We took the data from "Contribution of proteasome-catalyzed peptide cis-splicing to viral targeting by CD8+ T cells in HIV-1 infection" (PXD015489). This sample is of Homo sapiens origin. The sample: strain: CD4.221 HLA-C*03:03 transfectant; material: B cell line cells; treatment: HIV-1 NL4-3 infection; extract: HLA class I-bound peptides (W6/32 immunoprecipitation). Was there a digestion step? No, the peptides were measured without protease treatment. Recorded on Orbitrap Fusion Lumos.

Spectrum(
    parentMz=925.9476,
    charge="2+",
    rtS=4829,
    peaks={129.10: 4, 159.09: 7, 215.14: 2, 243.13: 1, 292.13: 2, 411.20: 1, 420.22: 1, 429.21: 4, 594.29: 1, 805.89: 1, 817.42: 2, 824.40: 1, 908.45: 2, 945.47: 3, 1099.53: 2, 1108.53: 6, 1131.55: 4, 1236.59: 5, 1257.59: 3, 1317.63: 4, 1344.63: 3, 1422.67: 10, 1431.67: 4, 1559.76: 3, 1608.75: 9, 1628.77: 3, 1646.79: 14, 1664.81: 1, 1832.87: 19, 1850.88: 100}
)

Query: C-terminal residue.
The residue is tryptophan (W).

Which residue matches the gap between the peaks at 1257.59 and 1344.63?
A residue mass of 87.03, that of serine (S), matches the observed gap of 87.04.

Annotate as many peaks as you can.
159.09	immonium W
215.14	a2
243.13	b2
292.13	y2
411.20	b3-H2O
420.22	y3
429.21	b3
594.29	y5
908.45	y8
1099.53	b8
1108.53	y10
1236.59	y11
1257.59	b10
1344.63	b11
1422.67	y12
1431.67	b12
1559.76	b13
1608.75	y13
1628.77	b14-H2O
1646.79	b14
1850.88	p

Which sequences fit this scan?
ELWWQAERASSSKSW
Confidence in the match: 99%